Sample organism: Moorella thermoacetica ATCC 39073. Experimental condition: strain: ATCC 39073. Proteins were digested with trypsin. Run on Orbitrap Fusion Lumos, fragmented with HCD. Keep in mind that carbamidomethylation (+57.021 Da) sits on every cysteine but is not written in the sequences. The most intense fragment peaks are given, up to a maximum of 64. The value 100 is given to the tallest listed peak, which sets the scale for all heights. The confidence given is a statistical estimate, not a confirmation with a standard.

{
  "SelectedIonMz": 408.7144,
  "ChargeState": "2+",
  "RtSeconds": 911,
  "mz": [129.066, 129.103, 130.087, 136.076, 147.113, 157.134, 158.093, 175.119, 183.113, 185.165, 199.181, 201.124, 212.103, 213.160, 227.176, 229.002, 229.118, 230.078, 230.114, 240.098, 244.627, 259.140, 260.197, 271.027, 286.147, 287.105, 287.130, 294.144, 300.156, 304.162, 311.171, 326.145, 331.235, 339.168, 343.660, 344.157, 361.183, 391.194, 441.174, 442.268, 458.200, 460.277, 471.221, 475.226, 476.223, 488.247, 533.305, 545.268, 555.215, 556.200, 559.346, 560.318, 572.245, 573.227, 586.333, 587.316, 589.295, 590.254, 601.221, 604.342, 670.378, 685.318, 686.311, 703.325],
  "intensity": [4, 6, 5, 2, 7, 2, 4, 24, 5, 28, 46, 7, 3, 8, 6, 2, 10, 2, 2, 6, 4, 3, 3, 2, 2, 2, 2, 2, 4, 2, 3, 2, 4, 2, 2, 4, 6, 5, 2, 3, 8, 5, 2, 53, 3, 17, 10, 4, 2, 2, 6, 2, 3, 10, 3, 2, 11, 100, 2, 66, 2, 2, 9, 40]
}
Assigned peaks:
  590.254 y5
  475.226 y4
  199.181 a2
  175.119 y1
  229.118 int LD
  573.227 y5-NH3
  686.311 y6-NH3
  458.200 y4-NH3
  201.124 int LD-CO
  227.176 b2
  361.183 y3
  158.093 y1-NH3
  344.157 y3-NH3
  572.245 y5-H2O
  304.162 y2
  230.078 int DN
  343.660 y6-NH3++
Top hit: LLDNGER (very strong, 99%)
Precursor error: +0.6 ppm; Backbone bonds with an ion: 5 of 6; Residues whose order the peaks leave open: none